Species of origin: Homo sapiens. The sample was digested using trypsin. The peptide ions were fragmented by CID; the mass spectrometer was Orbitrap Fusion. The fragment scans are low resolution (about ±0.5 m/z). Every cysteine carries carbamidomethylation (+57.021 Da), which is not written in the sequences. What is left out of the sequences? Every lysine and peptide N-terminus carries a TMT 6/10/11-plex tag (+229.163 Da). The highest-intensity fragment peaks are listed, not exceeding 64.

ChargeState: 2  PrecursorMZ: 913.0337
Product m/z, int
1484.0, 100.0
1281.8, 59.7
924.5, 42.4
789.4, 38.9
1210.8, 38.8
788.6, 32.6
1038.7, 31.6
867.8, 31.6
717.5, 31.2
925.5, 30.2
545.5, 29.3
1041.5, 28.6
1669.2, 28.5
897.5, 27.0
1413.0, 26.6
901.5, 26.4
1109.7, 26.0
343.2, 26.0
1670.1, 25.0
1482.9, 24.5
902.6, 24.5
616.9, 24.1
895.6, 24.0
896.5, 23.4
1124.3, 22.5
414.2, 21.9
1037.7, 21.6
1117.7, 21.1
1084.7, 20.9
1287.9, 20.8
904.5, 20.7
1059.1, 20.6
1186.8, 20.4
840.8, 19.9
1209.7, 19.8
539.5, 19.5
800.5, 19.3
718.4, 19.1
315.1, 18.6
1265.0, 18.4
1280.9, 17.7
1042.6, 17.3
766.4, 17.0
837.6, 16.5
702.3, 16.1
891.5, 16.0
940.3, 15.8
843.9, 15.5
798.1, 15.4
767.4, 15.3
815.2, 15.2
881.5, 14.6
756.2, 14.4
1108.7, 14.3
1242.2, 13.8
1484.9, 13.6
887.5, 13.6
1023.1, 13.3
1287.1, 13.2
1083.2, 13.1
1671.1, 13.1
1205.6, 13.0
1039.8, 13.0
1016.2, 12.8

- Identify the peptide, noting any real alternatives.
  LAMATALSAGGLGPLPR
Chance of being right: 99%

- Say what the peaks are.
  [(343.2, "b1+"), (414.2, "b2+"), (539.5, "y5+"), (545.5, "b3+"), (717.5, "b5+"), (718.4, "b5+ isotope"), (766.4, "y8+"), (788.6, "b6+"), (837.6, "y9+"), (901.5, "b7+"), (924.5, "y10+"), (925.5, "y10+ isotope"), (1037.7, "y11+"), (1041.5, "b9-H2O+"), (1042.6, "b9-H2O+ isotope"), (1108.7, "y12+"), (1209.7, "y13+"), (1280.9, "y14+"), (1482.9, "y16+")]